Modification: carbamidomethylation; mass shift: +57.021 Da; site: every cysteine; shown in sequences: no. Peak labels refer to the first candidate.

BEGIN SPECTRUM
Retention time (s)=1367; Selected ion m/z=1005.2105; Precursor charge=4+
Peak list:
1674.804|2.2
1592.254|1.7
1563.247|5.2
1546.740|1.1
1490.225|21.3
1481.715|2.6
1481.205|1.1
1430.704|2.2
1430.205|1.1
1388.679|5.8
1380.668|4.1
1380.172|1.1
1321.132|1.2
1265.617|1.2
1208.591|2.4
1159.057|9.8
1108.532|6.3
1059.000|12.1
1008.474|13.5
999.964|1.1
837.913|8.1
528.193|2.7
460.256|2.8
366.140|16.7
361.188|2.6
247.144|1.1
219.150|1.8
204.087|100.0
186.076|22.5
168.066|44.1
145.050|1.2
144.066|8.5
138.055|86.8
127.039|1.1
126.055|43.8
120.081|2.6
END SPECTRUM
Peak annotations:
immonium F: 120.081
HexNAc fragment oxonium: 138.055
HexNAc fragment oxonium: 144.066
HexNAc-2H2O oxonium: 168.066
HexNAc-H2O oxonium: 186.076
HexNAc oxonium: 204.087
a2: 219.150
b2: 247.144
b3: 361.188
HexHexNAc oxonium: 366.140
b4: 460.256
Hex2HexNAc oxonium: 528.193
y14²⁺: 837.913
y17-NH3²⁺: 999.964
y17²⁺: 1008.474
y18²⁺: 1059.000
y19²⁺: 1108.532
y20²⁺: 1159.057
y21²⁺: 1208.591
y22²⁺: 1265.617
Y0²⁺: 1388.679
Y1²⁺: 1490.225
b13: 1546.740
Y1+Fuc²⁺: 1563.247
Call: FVNVTVTPEDQCRPNNVCTGVLTR with an N-glycan of composition HexNAc3Hex3Fuc1 (+1241.454 Da); the site is not settled, probability 90%

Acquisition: Species of origin: Homo sapiens. Sputum solubilised with DTT in PBS, centrifuged; RapiGest, iodoacetamide alkylation, trypsin digestion, Evotip C18 desalting; label-free nano-LC-MS/MS on Q Exactive HF, 35 min gradient, data-dependent top-16 HCD, positive mode. The sample: material: sputum. The sample was digested using trypsin. The mass spectrometer was Q Exactive HF.